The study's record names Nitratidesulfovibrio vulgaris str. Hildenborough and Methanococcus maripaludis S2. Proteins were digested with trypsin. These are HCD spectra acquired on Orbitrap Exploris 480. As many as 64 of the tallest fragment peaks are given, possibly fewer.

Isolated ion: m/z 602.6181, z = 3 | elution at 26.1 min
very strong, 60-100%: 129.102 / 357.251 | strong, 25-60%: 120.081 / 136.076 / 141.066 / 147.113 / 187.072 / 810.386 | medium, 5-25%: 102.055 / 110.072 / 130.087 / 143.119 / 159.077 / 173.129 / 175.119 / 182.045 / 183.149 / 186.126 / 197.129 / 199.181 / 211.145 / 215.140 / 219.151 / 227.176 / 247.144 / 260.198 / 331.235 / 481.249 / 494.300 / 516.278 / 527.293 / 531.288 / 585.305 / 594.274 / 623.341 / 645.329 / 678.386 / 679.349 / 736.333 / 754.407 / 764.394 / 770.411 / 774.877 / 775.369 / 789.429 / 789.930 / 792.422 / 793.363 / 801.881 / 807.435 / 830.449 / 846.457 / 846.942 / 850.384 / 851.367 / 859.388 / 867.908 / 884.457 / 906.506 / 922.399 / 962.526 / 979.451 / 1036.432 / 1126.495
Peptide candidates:
- ADAYRDTENFEYALK (prob. 99%)
Mods: none; Calculated mass: 1804.8268 Da; Precursor mass error: +3.1 ppm; Share of listed intensity explained: 48%; Bonds covered: 11 of 14; Neutral mass: 1804.832 Da; Residues the ladder does not order: Y4-T7
Peak assignments: 102.055 Imm-E; 120.081 Imm-F; 129.102 y1-H2O; 130.087 y1-NH3; 136.076 Imm-Y; 147.113 y1; 159.077 a2; 187.072 b2; 260.198 y2; 331.235 y3; 494.300 y4; 623.341 y5; 770.411 y6; 774.877 y12²⁺; 793.363 b7; 801.881 y13-NH3²⁺; 810.386 y13²⁺; 859.388 y14-NH3²⁺; 867.908 y14²⁺; 884.457 y7; 922.399 b8; 1036.432 b9